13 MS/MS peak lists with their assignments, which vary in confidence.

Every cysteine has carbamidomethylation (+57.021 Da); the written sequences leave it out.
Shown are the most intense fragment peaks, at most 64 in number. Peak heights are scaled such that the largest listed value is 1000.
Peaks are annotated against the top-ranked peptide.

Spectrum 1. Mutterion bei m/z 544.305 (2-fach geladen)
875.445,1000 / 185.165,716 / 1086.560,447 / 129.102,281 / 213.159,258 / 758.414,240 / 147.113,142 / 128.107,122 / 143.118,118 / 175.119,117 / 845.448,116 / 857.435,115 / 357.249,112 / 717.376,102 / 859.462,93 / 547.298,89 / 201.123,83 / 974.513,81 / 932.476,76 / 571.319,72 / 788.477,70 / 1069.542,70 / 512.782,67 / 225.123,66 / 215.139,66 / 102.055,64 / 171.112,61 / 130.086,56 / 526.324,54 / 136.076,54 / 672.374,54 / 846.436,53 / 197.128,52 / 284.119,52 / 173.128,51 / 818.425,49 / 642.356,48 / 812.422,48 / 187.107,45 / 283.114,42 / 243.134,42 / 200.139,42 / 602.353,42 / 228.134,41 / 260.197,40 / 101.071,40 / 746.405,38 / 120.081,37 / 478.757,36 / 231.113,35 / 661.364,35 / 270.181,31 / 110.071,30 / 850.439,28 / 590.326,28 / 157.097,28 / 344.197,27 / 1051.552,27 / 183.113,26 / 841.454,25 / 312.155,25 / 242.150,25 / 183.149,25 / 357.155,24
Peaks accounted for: 147.113 y1 | 746.405 y6 | 875.445 y7 | 974.513 y8 | 213.159 b2 | 129.102 y1-H2O | 130.086 y1-NH3 | 857.435 y7-H2O | 478.757 y8-H2O++ | 185.165 a2 | 102.055 immonium E
Possible peptides:
  LVEVEKNEK: 30%
  something else: 70%

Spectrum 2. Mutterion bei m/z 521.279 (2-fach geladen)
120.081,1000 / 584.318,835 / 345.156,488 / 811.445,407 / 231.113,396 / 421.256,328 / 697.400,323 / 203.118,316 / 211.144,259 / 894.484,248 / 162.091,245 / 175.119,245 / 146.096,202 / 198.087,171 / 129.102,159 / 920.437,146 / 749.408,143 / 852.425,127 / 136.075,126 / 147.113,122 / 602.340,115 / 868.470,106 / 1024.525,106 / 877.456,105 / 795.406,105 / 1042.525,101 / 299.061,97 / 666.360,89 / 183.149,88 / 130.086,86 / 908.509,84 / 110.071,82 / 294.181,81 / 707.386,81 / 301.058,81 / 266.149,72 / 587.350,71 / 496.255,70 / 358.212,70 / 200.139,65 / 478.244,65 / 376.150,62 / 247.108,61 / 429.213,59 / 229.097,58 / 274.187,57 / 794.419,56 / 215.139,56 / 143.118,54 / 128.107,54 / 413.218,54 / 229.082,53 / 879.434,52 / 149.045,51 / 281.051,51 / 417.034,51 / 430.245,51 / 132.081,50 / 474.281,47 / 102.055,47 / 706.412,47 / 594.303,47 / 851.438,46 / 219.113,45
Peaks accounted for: 175.119 y1 | 274.187 y2 | 421.256 y3 | 584.318 y4 | 697.400 y5 | 811.445 y6 | 868.470 y7 | 231.113 b2 | 345.156 b3 | 794.419 y6-NH3 | 851.438 y7-NH3 | 146.096 a1 | 203.118 a2 | 120.081 immonium F | 136.075 immonium Y
Possible peptides:
  [Delta:H(2)C(2)]-FGNIYFVR: 80%
  something else: 20%

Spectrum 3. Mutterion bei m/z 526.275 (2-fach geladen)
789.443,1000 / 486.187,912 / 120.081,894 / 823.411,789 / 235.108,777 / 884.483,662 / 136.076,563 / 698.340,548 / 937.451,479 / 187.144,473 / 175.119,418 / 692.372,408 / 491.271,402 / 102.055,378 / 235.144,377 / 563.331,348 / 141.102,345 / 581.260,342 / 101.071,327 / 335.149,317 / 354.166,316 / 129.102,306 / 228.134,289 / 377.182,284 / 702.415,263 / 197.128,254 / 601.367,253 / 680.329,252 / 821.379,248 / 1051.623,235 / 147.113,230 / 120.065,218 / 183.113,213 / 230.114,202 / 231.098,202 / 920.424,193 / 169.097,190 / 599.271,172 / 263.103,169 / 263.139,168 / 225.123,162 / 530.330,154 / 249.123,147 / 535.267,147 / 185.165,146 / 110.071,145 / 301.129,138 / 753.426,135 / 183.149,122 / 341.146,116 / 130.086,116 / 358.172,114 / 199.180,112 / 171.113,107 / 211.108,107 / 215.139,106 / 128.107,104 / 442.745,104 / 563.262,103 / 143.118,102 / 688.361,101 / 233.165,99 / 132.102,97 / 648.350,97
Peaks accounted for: 175.119 y1 | 563.331 y4 | 692.372 y5 | 823.411 y6 | 937.451 y7 | 228.134 b2 | 920.424 y7-NH3 | 211.108 b2-NH3 | 101.071 immonium Q | 102.055 immonium E | 120.081 immonium F
Possible peptides:
  INMEFLQR selected as M+1: 99%

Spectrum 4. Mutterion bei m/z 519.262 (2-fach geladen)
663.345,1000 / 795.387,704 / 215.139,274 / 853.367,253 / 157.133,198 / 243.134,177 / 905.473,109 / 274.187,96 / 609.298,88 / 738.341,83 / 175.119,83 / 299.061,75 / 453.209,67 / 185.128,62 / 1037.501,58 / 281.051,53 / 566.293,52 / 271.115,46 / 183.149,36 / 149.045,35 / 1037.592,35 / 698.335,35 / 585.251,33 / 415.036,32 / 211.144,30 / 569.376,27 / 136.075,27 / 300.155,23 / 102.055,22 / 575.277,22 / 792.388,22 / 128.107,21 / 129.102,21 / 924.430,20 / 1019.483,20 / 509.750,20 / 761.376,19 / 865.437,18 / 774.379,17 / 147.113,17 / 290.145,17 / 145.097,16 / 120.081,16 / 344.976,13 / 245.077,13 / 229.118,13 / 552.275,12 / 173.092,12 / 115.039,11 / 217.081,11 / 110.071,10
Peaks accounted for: 175.119 y1 | 290.145 y2 | 575.277 y5 | 761.376 y7 | 509.750 prec-H2O++ | 120.081 immonium F
Possible peptides:
  QFSVTSPDR selected as M+1: 30%
  something else: 70%

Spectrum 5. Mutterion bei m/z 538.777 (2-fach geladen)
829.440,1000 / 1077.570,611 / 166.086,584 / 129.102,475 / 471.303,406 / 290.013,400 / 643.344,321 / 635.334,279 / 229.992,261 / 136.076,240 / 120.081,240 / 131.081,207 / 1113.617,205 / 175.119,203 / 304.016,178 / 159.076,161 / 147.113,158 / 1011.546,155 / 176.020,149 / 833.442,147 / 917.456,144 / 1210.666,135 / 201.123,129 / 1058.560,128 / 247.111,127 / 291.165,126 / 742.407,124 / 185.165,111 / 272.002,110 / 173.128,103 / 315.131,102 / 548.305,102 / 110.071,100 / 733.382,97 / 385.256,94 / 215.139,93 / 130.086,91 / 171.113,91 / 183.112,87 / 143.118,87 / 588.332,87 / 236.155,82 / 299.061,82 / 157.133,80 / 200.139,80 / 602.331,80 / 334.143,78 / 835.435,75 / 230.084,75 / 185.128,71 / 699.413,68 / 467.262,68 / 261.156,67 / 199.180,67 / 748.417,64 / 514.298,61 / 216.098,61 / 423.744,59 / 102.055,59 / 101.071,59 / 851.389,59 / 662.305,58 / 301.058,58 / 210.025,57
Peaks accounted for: 175.119 y1 | 385.256 y3 | 514.298 y4 | 643.344 y5 | 742.407 y6 | 829.440 y7 | 247.111 b2 | 334.143 b3 | 183.112 b2-CH4SO | 102.055 immonium E
Possible peptides:
  VM[Oxidation]SVEEPLR selected as M+1: 99%

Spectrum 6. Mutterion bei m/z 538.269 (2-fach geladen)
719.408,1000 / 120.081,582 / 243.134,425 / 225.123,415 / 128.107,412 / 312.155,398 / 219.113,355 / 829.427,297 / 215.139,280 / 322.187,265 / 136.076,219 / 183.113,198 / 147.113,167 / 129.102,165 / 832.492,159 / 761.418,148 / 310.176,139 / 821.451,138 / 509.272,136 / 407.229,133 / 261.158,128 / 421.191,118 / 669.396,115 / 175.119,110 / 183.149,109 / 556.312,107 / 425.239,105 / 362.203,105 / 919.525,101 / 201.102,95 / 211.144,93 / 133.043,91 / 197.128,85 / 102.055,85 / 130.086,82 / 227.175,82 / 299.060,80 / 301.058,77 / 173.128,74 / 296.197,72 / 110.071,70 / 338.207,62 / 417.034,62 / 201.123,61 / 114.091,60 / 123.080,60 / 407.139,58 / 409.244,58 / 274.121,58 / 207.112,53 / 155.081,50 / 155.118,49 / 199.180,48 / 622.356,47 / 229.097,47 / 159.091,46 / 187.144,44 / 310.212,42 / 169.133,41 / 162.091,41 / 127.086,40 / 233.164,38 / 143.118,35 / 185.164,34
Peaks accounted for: 147.113 y1 | 310.176 y2 | 409.244 y3 | 556.312 y4 | 669.396 y5 | 829.427 y6 | 407.139 b3 | 129.102 y1-H2O | 130.086 y1-NH3 | 229.097 b2-H2O | 219.113 a2 | 421.191 int. FCL | 120.081 immonium F | 133.043 immonium C(cam) | 136.076 immonium Y
Possible peptides:
  [Acetyl]-GFCLFVYK: 70%
  something else: 30%

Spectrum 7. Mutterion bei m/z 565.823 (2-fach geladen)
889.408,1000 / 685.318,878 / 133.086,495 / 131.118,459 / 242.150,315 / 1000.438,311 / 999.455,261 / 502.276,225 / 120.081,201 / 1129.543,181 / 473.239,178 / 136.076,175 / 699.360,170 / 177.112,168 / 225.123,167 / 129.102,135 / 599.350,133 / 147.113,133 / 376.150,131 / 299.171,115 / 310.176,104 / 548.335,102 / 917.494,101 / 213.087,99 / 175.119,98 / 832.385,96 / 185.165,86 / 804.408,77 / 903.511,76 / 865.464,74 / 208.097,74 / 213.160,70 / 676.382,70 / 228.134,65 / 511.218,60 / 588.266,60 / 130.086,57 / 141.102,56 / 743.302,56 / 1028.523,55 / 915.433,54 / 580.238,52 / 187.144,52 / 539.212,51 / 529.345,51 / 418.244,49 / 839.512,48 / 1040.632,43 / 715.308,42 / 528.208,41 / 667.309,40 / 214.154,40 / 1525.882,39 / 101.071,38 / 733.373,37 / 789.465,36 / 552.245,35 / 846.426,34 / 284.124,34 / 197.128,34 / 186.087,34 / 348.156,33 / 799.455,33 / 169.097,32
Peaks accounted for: 147.113 y1 | 676.382 y6 | 789.465 y7 | 903.511 y8 | 228.134 b2 | 129.102 y1-H2O | 130.086 y1-NH3 | 101.071 immonium Q
Possible peptides:
  VQNLSTDILK: 60%
  something else: 40%

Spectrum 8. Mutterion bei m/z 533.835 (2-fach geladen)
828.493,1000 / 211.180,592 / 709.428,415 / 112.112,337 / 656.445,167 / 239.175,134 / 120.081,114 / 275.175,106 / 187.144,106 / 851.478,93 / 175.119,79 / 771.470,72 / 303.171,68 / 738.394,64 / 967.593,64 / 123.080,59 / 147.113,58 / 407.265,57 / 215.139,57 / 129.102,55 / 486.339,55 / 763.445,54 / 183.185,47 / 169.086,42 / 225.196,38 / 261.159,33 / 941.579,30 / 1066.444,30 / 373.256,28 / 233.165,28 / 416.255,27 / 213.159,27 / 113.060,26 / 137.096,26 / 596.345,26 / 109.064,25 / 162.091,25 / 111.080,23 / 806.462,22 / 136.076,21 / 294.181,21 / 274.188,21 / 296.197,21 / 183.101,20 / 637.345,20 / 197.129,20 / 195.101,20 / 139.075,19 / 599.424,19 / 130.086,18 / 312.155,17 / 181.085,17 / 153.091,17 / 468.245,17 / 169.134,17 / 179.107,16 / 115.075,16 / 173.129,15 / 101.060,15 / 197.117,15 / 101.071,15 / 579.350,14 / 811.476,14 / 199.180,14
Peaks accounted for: 175.119 y1 | 274.188 y2 | 373.256 y3 | 486.339 y4 | 599.424 y5 | 656.445 y6 | 771.470 y7 | 828.493 y8 | 941.579 y9 | 239.175 b2 | 296.197 b3 | 468.245 b5 | 211.180 a2 | 213.159 int. LV
Possible peptides:
  [Delta:H(2)C(2)]-VLGDGLLVVR: 75%
  something else: 25%

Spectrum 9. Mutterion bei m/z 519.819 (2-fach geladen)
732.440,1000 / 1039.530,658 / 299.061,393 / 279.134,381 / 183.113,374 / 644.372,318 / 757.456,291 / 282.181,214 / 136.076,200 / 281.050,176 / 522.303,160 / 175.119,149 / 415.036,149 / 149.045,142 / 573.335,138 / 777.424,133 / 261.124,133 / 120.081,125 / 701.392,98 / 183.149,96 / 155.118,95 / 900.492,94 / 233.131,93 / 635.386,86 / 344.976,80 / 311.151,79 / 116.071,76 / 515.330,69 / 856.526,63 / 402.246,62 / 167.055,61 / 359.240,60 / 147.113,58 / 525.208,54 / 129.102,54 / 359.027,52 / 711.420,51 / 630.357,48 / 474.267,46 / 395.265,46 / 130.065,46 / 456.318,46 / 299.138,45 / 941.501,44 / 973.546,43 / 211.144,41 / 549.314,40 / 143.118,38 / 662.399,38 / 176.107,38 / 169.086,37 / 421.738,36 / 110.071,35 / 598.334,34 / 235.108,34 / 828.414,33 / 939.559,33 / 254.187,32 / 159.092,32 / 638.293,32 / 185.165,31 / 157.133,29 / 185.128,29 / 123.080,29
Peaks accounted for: 175.119 y1 | 359.240 y3 | 474.267 y4 | 573.335 y5 | 644.372 y6 | 757.456 y7 | 856.526 y8 | 183.113 b2 | 282.181 b3 | 395.265 b4 | 155.118 a2 | 254.187 a3
Possible peptides:
  [Delta:H(2)C(2)]-VGVLAVDALR: 70%
  something else: 30%

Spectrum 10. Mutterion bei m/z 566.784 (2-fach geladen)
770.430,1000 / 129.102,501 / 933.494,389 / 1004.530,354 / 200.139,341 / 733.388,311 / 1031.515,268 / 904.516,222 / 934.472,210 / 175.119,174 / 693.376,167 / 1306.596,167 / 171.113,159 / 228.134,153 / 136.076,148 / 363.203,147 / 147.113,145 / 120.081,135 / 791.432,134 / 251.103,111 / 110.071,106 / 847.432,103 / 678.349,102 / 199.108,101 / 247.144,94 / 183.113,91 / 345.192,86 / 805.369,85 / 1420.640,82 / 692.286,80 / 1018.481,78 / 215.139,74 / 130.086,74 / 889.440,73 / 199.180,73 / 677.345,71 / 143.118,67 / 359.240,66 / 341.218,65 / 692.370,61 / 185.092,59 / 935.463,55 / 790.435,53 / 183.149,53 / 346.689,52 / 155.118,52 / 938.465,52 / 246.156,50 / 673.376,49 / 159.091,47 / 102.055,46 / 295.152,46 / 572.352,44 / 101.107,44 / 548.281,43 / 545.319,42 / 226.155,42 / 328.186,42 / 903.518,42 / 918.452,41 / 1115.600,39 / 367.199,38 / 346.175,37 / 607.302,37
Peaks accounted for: 147.113 y1 | 733.388 y6 | 367.199 y6++ | 847.432 y7 | 934.472 y8 | 1031.515 y9 | 199.108 b2 | 129.102 y1-H2O | 130.086 y1-NH3 | 171.113 a2 | 101.107 immonium K | 120.081 immonium F
Possible peptides:
  TPSNPN[Deamidated]NFLK: 50%
  TPSNPNN[Deamidated]FLK: 45%
These differ only in where the modification sits.

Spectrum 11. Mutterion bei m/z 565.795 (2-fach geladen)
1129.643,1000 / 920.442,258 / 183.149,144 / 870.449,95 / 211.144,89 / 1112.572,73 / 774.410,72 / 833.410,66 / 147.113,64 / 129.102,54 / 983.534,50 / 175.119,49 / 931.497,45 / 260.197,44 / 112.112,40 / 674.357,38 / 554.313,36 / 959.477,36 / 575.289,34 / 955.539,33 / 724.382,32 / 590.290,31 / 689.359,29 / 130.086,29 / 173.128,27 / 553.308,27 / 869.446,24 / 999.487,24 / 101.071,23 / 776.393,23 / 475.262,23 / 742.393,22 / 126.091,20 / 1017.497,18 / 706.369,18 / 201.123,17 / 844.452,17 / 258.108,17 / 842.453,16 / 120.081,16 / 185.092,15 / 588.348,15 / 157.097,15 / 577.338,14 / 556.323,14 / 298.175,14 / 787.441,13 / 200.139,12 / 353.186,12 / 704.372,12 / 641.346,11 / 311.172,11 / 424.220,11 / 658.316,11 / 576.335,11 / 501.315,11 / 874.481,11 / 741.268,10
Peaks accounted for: 175.119 y1 | 475.262 y4 | 590.290 y5 | 689.359 y6 | 776.393 y7 | 833.410 y8 | 920.442 y9 | 211.144 b2 | 298.175 b3 | 424.220 b5-H2O | 112.112 a1 | 183.149 a2 | 101.071 immonium Q
Possible peptides:
  [Delta:H(2)C(2)]-LASGSVDQTAR: 45%
  something else: 55%

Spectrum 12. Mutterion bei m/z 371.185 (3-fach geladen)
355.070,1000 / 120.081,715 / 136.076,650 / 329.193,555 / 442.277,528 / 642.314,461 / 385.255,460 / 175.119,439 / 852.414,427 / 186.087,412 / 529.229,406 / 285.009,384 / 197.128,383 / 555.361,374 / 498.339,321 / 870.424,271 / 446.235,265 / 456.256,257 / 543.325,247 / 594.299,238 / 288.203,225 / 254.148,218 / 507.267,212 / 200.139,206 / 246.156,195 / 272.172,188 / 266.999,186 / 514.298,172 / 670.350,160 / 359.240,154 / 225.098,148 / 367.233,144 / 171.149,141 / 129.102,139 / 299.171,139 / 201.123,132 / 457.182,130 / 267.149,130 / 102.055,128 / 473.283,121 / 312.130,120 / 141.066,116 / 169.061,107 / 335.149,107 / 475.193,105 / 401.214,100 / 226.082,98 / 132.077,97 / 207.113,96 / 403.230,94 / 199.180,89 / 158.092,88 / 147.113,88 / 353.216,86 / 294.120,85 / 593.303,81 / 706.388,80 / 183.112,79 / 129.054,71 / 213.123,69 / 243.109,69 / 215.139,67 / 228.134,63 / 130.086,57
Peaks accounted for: 175.119 y1 | 246.156 y2 | 359.240 y3 | 473.283 y4 | 225.098 b2 | 312.130 b3 | 475.193 b4 | 158.092 y1-NH3 | 456.256 y4-NH3 | 294.120 b3-H2O | 457.182 b4-H2O | 136.076 immonium Y
Possible peptides:
  SHSYYNLAR selected as M+1: 99%

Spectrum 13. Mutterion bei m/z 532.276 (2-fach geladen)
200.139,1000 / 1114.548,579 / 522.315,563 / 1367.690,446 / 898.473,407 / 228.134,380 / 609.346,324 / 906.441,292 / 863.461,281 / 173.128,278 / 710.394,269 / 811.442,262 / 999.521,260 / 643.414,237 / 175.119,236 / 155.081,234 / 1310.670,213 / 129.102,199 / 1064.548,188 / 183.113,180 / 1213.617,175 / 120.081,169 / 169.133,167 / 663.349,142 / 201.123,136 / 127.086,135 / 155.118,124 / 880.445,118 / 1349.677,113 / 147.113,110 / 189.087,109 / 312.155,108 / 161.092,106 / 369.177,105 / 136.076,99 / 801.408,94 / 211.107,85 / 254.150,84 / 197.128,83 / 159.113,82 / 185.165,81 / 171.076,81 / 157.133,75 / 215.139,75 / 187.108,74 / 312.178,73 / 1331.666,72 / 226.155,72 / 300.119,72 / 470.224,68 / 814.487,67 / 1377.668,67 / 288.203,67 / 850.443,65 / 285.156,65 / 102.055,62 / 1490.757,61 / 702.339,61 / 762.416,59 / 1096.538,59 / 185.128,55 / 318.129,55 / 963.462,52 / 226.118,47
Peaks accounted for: 147.113 y1 | 906.441 y7 | 963.462 y8 | 254.150 b3 | 129.102 a2 | 226.155 a3 | 102.055 immonium E
Possible peptides:
  VGPEICM[Oxidation]LK selected as M+1: 45%
  VWNEM[Oxidation]VIR selected as M+1: 15%
  something else: 40%
Different peptides fit this precursor.

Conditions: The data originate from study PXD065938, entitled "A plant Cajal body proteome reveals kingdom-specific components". Origin (species): Nicotiana benthamiana. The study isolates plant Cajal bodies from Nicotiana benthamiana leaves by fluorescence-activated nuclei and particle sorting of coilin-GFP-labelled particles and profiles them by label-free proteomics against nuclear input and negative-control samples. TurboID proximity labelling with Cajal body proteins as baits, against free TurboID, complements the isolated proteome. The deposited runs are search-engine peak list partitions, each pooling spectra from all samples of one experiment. Proteolysis: trypsin. Fragments with a clear isotope pattern were recalculated as singly charged ions.